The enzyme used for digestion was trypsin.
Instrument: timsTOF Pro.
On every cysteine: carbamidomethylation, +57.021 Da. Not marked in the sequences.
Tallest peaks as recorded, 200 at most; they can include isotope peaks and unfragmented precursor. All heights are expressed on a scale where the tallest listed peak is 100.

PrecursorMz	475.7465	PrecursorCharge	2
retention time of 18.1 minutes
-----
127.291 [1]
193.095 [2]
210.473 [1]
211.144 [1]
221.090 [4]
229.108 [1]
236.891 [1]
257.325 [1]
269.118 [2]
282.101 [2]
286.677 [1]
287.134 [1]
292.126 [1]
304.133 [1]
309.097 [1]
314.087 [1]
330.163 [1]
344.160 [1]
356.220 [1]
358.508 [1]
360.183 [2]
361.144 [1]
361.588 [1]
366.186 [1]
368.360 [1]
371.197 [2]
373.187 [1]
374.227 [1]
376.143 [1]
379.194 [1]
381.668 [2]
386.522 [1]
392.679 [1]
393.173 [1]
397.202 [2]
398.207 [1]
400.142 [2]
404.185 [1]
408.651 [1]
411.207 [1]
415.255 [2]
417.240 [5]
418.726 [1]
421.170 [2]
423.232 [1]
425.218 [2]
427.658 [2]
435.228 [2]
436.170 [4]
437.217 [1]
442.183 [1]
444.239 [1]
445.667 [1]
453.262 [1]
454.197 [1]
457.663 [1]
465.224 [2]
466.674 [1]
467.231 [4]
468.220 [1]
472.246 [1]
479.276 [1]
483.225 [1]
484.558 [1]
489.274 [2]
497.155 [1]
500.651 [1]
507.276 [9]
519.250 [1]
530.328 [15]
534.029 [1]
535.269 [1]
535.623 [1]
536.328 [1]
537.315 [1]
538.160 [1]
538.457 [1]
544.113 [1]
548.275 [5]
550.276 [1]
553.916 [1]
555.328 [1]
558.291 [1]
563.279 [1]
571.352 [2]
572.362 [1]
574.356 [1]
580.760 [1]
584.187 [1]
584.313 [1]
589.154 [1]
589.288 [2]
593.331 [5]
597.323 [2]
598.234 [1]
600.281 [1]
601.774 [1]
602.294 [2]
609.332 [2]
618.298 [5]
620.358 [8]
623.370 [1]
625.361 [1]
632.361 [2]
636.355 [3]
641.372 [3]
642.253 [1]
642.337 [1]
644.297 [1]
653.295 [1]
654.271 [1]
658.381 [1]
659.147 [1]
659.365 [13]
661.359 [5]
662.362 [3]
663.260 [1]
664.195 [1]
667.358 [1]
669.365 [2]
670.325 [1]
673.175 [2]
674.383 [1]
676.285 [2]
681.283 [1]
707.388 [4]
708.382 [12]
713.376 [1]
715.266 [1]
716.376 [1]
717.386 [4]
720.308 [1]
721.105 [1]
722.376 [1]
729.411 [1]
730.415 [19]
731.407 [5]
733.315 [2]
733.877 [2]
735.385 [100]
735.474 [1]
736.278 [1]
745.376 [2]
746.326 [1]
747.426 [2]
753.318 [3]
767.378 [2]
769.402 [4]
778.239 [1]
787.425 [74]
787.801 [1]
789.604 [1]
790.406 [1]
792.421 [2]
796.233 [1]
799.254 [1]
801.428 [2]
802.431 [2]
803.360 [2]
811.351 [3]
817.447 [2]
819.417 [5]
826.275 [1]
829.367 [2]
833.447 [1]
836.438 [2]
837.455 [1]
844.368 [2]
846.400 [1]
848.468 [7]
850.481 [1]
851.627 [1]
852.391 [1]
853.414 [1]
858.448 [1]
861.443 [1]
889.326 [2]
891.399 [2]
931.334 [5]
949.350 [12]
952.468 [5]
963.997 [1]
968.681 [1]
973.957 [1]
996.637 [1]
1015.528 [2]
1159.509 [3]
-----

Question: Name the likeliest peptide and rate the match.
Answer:
  YGAELIER, high, 99%

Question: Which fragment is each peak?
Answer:
m/z 417.240: y(3)
m/z 530.328: y(4)
m/z 659.365: y(5)
m/z 730.415: y(6)
m/z 787.425: y(7)
m/z 221.090: b(2)
m/z 292.126: b(3)
m/z 421.170: b(4)
m/z 287.134: y(2)-NH3
m/z 641.372: y(5)-H2O
m/z 642.337: y(5)-NH3
m/z 713.376: y(6)-NH3
m/z 769.402: y(7)-H2O
m/z 193.095: a(2)
m/z 393.173: a(4)
m/z 467.231: prec-NH3++
Apparently also in the isolation window: TIDLSVSSK, charge 2, m/z 475.26; its peaks: b(3) 330.163, y(5) 507.276, y(6) 620.358, b(7) 716.376, y(7) 735.385, y(8) 848.468